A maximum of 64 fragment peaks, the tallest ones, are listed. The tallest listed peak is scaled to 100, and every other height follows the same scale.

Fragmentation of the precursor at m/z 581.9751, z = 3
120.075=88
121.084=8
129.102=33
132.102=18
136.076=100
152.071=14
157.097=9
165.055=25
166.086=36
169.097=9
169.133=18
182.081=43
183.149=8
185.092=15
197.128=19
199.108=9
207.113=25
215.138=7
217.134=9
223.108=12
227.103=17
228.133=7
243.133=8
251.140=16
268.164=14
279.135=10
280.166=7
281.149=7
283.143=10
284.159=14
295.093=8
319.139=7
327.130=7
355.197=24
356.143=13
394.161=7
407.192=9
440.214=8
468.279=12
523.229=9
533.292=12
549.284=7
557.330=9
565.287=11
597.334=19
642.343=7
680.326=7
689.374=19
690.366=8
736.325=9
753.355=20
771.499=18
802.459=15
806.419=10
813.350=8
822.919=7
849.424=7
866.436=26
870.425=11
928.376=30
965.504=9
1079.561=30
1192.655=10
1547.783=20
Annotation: y1 +Y at 182.081, y2 +H at 319.139, y5 +TRI at 689.374, y6 +L at 802.459, y8 +NY at 1079.561, y9 +I at 1192.655, y12 +PEE at 1547.783, y13^2+ +P at 822.919, b2 +VP at 197.128, a2 at 169.133, PEE internal at 356.143, PPEEIN internal at 680.326, Imm-Y at 136.076
First choice: VPPEEINYLTRIHY (0.99)
Modifications: none | Chemical formula: C81H122N20O23 | Theoretical neutral mass: 1742.8992 Da | Share of listed intensity explained: 29% | Bonds covered: 8 of 13 | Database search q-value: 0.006 | Protein's organism: Homo sapiens | Residues whose order the peaks leave open: P3-E5, N7-Y8, T10-I12

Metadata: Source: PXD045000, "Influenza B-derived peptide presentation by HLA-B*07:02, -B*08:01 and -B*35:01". Species of origin: Homo sapiens. Sample conditions: strain: C1R.B*35:01; material: B-lymphoblastoid cells; genotype: transfected with HLA-B*35:01; treatment: uninfected; extract: HLA class I peptides immunopurified with W6/32 antibody; fraction: pool 7. The peptides went into the measurement without being digested by a protease. Source instrument: Q Exactive.